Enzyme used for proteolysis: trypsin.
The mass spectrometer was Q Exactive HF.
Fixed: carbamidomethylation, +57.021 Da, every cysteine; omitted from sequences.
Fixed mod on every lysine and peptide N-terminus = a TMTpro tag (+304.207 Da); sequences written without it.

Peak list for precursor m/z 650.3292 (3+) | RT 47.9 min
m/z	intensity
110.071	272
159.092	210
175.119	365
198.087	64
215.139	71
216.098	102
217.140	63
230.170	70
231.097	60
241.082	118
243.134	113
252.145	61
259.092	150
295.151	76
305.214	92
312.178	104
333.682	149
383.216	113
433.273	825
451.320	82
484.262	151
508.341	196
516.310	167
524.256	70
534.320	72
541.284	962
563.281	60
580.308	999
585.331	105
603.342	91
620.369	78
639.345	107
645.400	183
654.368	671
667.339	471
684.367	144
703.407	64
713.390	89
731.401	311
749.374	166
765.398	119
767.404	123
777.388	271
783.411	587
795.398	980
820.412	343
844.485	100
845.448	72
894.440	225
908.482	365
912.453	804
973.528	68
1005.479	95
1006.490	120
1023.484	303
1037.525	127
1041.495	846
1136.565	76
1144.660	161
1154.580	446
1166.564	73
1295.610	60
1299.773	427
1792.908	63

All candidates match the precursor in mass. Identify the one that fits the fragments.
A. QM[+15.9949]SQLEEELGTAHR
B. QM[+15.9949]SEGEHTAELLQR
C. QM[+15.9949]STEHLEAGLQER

QM[+15.9949]SQLEEELGTAHR, listed as A. The number of matched b and y ions is 18 for A, 5 for B and 4 for C.

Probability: 0.99
Explained peaks: immonium H = 110.071, y1 = 175.119, internal SQ-H2O = 198.087, internal LE-CO = 215.139, internal SQ = 216.098, internal EE-CO = 231.097, internal EE-H2O = 241.082, internal LE = 243.134, internal EE = 259.092, y2-NH3 = 295.151, intact tag = 305.214, y2 = 312.178, y3 = 383.216, b1 = 433.273, y4 = 484.262, b2-CH4SO = 516.310, y5-NH3 = 524.256, y5 = 541.284, b2-NH3 = 563.281, b2 = 580.308, b3-CH4SO = 603.342, a3 = 639.345, y6 = 654.368, b3 = 667.339, b4-CH4SO = 731.401, y7-H2O = 765.398, a4 = 767.404, b4-H2O = 777.388, y7 = 783.411, b4 = 795.398, b5-CH4SO = 844.485, y8-H2O = 894.440, b5 = 908.482, y8 = 912.453, b6-CH4SO = 973.528, y9-H2O = 1023.484, b6 = 1037.525, y9 = 1041.495, y10-H2O = 1136.565, y10 = 1154.580, b7 = 1166.564, b8 = 1295.610